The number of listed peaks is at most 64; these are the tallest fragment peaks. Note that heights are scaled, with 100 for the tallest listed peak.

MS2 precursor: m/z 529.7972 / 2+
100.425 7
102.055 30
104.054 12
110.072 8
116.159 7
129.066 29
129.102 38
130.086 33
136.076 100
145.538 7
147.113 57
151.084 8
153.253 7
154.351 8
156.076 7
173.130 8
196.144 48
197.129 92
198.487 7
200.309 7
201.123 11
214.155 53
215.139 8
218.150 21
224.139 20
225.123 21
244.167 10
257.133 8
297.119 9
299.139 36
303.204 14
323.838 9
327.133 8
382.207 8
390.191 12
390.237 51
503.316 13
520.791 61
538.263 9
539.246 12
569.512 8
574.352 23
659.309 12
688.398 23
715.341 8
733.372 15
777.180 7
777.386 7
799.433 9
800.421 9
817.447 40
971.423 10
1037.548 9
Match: QIENAISGVK
P(correct): 0.99
Not ruled out: none
Modifications: none; Calculated monoisotopic mass: 1057.5768 Da; Precursor error: +2.9 ppm; Explained intensity: 49%; Cleavages seen: 7 of 9; Neutral mass: 1057.580 Da
Peak labels: 102.055 immonium E | 129.102 y1-H2O | 130.086 y1-NH3 | 147.113 y1 | 173.130 internal-IS-CO | 201.123 internal-IS | 214.155 a2 | 224.139 b2-H2O | 225.123 b2-NH3 | 303.204 y3 | 390.237 y4 | 503.316 y5 | 520.791 precursor-H2O++ | 538.263 b5-H2O | 539.246 b5-NH3 | 574.352 y6 | 688.398 y7 | 799.433 y8-H2O | 800.421 y8-NH3 | 817.447 y8

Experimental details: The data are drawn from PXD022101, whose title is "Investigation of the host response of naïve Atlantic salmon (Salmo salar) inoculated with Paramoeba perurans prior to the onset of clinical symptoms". Sample organism: Salmo salar. The sample: material: blood serum. The peptides result from digestion with trypsin. Tandem mass spectra were obtained on Q Exactive by means of HCD fragmentation.